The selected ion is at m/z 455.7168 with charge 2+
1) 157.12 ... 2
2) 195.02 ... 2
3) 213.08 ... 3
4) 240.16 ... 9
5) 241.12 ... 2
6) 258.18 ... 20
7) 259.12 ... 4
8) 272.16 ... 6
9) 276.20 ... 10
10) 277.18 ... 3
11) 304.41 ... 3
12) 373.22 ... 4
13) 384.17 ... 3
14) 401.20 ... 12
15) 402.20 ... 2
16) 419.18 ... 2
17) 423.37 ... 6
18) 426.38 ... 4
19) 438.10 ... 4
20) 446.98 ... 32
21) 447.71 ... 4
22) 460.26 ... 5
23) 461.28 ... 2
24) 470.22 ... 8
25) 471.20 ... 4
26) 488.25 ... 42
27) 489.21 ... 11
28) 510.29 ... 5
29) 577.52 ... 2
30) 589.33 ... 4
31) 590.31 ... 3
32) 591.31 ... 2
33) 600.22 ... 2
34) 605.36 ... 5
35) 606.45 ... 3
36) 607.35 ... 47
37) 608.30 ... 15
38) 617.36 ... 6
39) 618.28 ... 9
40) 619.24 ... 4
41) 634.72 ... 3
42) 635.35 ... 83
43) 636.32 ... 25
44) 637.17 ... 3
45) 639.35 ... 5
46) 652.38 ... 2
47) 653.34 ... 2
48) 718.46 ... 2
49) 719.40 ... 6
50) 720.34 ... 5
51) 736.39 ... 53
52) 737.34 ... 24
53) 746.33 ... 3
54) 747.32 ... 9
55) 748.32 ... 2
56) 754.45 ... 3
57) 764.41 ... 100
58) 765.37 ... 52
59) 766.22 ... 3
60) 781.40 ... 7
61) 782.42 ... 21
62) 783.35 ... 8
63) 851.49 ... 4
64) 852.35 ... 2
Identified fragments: 764.41 -> b6, 635.35 -> b5, 736.39 -> a6 or y6-H2O, 765.37 -> b6 13C, 488.25 -> b4, 446.98 -> parent-H2O^2+, 636.32 -> b5 13C, 258.18 -> y2-H2O, 401.20 -> b3, 489.21 -> b4 13C, 276.20 -> y2, 618.28 -> b5-NH3, 747.32 -> b6-NH3, 470.22 -> b4-H2O, 272.16 -> b2, 423.37 -> y3, 617.36 -> b5-H2O, 639.35 -> y5, 510.29 -> y4, 460.26 -> a4, 373.22 -> a3, 619.24 -> b5-NH3 13C, 746.33 -> b6-H2O, 384.17 -> b3-NH3, 754.45 -> y6, 748.32 -> b6-NH3 13C, 402.20 -> b3 13C
Match: RDESFEK
Confidence: firm
Runners-up: -
Formula: C38H59N11O15
Monoisotopic mass: 909.4192 Da
Intensity explained: 70%
Bonds covered: 6 of 6
Measured neutral mass: 909.419 Da

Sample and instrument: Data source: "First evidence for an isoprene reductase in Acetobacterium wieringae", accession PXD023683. Sample conditions: organism: enrichment culture (Acetobacterium wieringae and Comamonas sp.); material: cells; medium: H2/bicarbonate minimal medium; treatment: no isoprene; time: 10 days. Enzyme: trypsin. The measurements used Orbitrap Fusion Lumos as the mass spectrometer and HCD for fragmentation. Expect fragment mass errors of up to 0.5 m/z.